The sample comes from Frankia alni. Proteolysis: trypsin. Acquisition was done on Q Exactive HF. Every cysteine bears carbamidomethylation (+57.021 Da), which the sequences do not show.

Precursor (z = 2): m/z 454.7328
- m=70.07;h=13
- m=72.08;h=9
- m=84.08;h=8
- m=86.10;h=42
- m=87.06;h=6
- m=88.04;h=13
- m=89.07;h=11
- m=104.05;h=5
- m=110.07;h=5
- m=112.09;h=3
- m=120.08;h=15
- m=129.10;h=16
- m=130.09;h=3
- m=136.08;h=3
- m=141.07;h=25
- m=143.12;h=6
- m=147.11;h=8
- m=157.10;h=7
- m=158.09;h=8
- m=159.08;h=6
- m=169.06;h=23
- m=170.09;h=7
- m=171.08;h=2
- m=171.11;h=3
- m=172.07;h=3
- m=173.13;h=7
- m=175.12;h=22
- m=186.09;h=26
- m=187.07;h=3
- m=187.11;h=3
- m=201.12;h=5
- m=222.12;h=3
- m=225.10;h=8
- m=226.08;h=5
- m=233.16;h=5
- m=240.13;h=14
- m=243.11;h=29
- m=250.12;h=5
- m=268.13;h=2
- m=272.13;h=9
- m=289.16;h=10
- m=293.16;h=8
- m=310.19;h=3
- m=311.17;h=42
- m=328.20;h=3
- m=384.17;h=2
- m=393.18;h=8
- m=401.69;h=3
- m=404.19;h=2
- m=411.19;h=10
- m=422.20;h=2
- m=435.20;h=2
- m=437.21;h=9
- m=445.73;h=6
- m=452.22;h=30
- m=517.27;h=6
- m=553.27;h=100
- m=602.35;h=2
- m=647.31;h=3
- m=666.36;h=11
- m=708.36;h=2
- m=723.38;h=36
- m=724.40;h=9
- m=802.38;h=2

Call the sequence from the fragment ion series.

For the precursor at m/z 454.7328 in charge state 2+, the neutral mass is 907.451 Da.

y series, C-terminal residue first, counted from water plus a proton (19.018):
y1 175.12: +156.10 = R
y2 289.16: +114.04 = N
y3 452.22: +163.06 = Y
y4 553.27: +101.05 = T
y5 666.36: +113.09 = L/I
y6 723.38: +57.02 = G
Remaining mass between the last y ion and MH+: 185.08 = maybe A + N, or G + Q; order not shown

b series | from N-terminus | start H+ (1.007):
b2 186.09: +185.08 = maybe A + N, or G + Q; order not shown
b3 243.11: +57.02 = G

Combined: <185.08>GLTYNR. These steps give only the mass of each gap. Each L may be isoleucine.

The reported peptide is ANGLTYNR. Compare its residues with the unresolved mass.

185.08 Da is AN, whose residues add up to 185.080.
Peptide mass: 907.451 Da (calculated).

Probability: 99%
Ions assigned: y(1) +R at 175.12 | y(2) +N at 289.16 | y(3) +Y at 452.22 | y(4) +T at 553.27 | y(5) +L at 666.36 | y(6) +G at 723.38 | b(2) +AN at 186.09 | b(3) +G at 243.11 | y(2)-NH3 at 272.13 | y(3)-NH3 at 435.20 | b(2)-NH3 at 169.06 | b(3)-H2O at 225.10 | b(3)-NH3 at 226.08 | a(2) at 158.09 | internal GL-CO at 143.12 | internal GL at 171.11 | internal NG at 172.07 | Imm-L/I at 86.10 | Imm-N at 87.06 | Imm-R-NH3 at 112.09 | Imm-Y at 136.08